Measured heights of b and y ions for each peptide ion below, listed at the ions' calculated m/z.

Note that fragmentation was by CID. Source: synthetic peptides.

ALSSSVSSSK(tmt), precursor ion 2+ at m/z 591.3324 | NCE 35
185.128 2 "b_2" | 272.160 2 "b_3" | 359.193 3 "b_4" | 376.276 38 "y_1" | 412.240 2 "y_6 2+" | 446.225 7 "b_5" | 455.756 4 "y_7 2+" | 463.308 50 "y_2" | 499.272 24 "y_8 2+" | 545.293 35 "b_6" |
550.340 46 "y_3" | 555.814 8 "y_9 2+" | 632.325 12 "b_7" | 637.372 100 "y_4" | 719.357 8 "b_8" | 736.440 20 "y_5" | 806.389 9 "b_9" | 823.472 8 "y_6" | 910.504 3 "y_7" | 997.536 3 "y_8"

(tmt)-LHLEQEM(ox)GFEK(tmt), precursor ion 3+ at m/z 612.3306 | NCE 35
240.660 1 "b_2 2+" | 297.202 2 "b_3 2+" | 326.697 3 "y_3 2+" | 343.254 4 "b_1" | 361.724 8 "b_4 2+" | 376.276 51 "y_1" | 425.753 28 "b_5 2+" | 428.725 14 "y_5 2+" | 480.313 20 "b_2" | 490.274 66 "b_6 2+" |
493.247 4 "y_6 2+" | 505.318 91 "y_2" | 557.276 9 "y_7 2+" | 563.792 100 "b_7 2+" | 592.303 73 "b_8 2+" | 593.397 31 "b_3" | 652.387 88 "y_3" | 665.837 29 "b_9 2+" | 678.339 5 "y_9 2+" | 709.408 81 "y_4" |
722.440 43 "b_4" | 730.358 41 "b_10 2+" | 746.869 3 "y_10 2+" | 850.498 19 "b_5" | 856.444 23 "y_5" | 979.541 16 "b_6" | 985.486 6 "y_6"

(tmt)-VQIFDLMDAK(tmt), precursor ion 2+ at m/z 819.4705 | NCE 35
329.239 20 "b_1" | 376.276 11 "y_1" | 447.313 100 "y_2" | 457.297 37 "b_2" | 562.340 14 "y_3" | 570.381 23 "b_3" | 693.380 16 "y_4" | 717.450 15 "b_4" | 806.464 47 "y_5" | 832.477 66 "b_5" |
921.491 20 "y_6" | 945.561 17 "b_6" | 1068.560 37 "y_7" | 1076.601 11 "b_7" | 1181.644 15 "y_8" | 1191.628 82 "b_8" | 1262.665 7 "b_9" | 1309.702 17 "y_9"

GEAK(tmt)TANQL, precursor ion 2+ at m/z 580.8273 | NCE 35
187.071 1 "b_2" | 258.108 1 "b_3" | 260.160 10 "y_2" | 358.711 4 "b_5 2+" | 374.203 22 "y_3" | 394.229 1 "b_6 2+" | 445.241 5 "y_4" | 451.251 7 "b_7 2+" | 452.277 3 "y_6 2+" | 487.795 26 "y_7 2+" |
515.280 100 "b_8 2+" | 546.288 24 "y_5" | 552.317 3 "y_8 2+" | 615.366 29 "b_4" | 716.414 13 "b_5" | 787.451 56 "b_6" | 901.494 30 "b_7" | 903.546 6 "y_6" | 974.583 1 "y_7"

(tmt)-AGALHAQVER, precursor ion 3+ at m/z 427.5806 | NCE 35
175.119 12 "y_1" | 301.207 1 "b_1" | 301.666 2 "y_5 2+" | 304.162 5 "y_2" | 340.208 90 "b_5 2+" | 358.229 9 "b_2" | 370.196 49 "y_6 2+" | 375.727 26 "b_6 2+" | 403.230 17 "y_3" | 439.756 18 "b_7 2+" |
489.290 10 "b_8 2+" | 490.767 4 "y_9 2+" | 531.289 40 "y_4" | 542.350 100 "b_4" | 553.811 24 "b_9 2+" | 602.326 97 "y_5" | 679.409 5 "b_5" | 739.385 5 "y_6" | 750.446 2 "b_6"

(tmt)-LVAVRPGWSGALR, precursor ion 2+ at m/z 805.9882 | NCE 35
288.203 9 "y_2" | 343.254 43 "b_1" | 345.190 40 "y_6 2+" | 416.262 6 "y_4" | 442.323 43 "b_2" | 503.294 6 "y_5" | 513.360 37 "b_3" | 585.331 9 "y_11 2+" | 612.428 40 "b_4" | 626.872 6 "b_10 2+" |
634.865 20 "y_12 2+" | 662.390 40 "b_11 2+" | 689.373 6 "y_6" | 718.932 43 "b_12 2+" | 746.394 6 "y_7" | 768.529 57 "b_5" | 843.447 100 "y_8" | 922.604 6 "b_7" | 999.548 3 "y_9" | 1098.617 3 "y_10" |
1108.683 3 "b_8" | 1169.654 6 "y_11" | 1252.736 26 "b_10" | 1268.722 11 "y_12" | 1323.773 11 "b_11" | 1436.858 46 "b_12"

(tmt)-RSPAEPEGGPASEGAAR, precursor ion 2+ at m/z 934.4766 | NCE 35
374.215 18 "y_4" | 386.271 7 "b_1" | 473.303 6 "b_2" | 503.257 3 "y_5" | 527.280 3 "b_8 2+" | 570.356 3 "b_3" | 590.289 3 "y_6" | 604.317 3 "b_10 2+" | 639.836 1 "b_11 2+" | 641.393 13 "b_4" |
661.326 2 "y_7" | 698.329 3 "y_15 2+" | 741.845 2 "y_16 2+" | 747.873 6 "b_13 2+" | 758.379 6 "y_8" | 770.436 78 "b_5" | 776.384 9 "b_14 2+" | 811.902 13 "b_15 2+" | 815.401 9 "y_9" | 847.421 19 "b_16 2+" |
867.489 6 "b_6" | 872.422 67 "y_10" | 996.531 42 "b_7" | 1001.465 1 "y_11" | 1053.553 5 "b_8" | 1098.517 100 "y_12" | 1110.574 4 "b_9" | 1227.560 4 "y_13" | 1278.664 1 "b_11" | 1298.597 1 "y_14" |
1365.696 3 "b_12" | 1395.650 21 "y_15" | 1482.682 21 "y_16" | 1494.739 14 "b_13" | 1551.760 2 "b_14" | 1622.797 2 "b_15" | 1693.834 9 "b_16"